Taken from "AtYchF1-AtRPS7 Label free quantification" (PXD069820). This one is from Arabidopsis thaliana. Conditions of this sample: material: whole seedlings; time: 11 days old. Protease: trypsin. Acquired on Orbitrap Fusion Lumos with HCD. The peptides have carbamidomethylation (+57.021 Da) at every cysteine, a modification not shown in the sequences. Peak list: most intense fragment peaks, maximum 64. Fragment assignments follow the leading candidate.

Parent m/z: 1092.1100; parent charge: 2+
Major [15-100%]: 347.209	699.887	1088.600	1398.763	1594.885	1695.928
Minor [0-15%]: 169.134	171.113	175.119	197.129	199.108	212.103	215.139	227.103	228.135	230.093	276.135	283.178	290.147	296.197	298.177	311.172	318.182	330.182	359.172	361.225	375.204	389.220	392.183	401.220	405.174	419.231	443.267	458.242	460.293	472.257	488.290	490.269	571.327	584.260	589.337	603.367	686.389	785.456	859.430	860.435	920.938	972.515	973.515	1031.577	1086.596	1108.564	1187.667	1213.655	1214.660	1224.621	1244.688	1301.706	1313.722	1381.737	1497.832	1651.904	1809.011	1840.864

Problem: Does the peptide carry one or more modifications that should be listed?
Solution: No modifications to list.

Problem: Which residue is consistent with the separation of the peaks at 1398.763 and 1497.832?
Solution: The gap amounts to 99.069; the matching residue is valine (V) at residue mass 99.068.

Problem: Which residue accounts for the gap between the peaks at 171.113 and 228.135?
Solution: The distance between the peaks is 57.022, which fits the residue mass of glycine (G), 57.021.

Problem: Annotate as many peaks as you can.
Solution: 175.119 = y1 +R | 603.367 = y5 | 1031.577 = y9 | 1088.600 = y10 +G | 1187.667 = y11 +V | 1244.688 = y12 +G | 1301.706 = y13 +G | 1398.763 = y14 +P | 699.887 = y14^2+ | 1497.832 = y15 +V | 1594.885 = y16 +P | 1695.928 = y17 +T | 1809.011 = y18 +I | 171.113 = b2 +VA | 228.135 = b3 +G | 375.204 = b4 +F | 488.290 = b5 +I | 589.337 = b6 +T | 686.389 = b7 +P | 785.456 = b8 +V | 1651.904 = b18 | 1381.737 = y14-17 | 571.327 = b6-18 | 347.209 = a4 | 460.293 = a5 | 169.134 = internal PV-28 | 197.129 = internal PV | 199.108 = internal TP | 212.103 = internal PGG | 215.139 = internal IT | 276.135 = internal AGF | 298.177 = internal TPV | 311.172 = internal VPGG | 318.182 = internal GFI | 389.220 = internal AGFI | 419.231 = internal GFIT

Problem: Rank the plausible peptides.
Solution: {"VAGFITPVPGGVGPMTVAMLLR": "99%"}
Another precursor seems to contribute: GAVDPFHVNAVDTTGAGDSFVGALLNQIVDDR/3 at m/z 1090.87, with 290.147 = y2 | 405.174 = y3 | 859.430 = y7 | 972.515 = y8 | 1213.655 = y11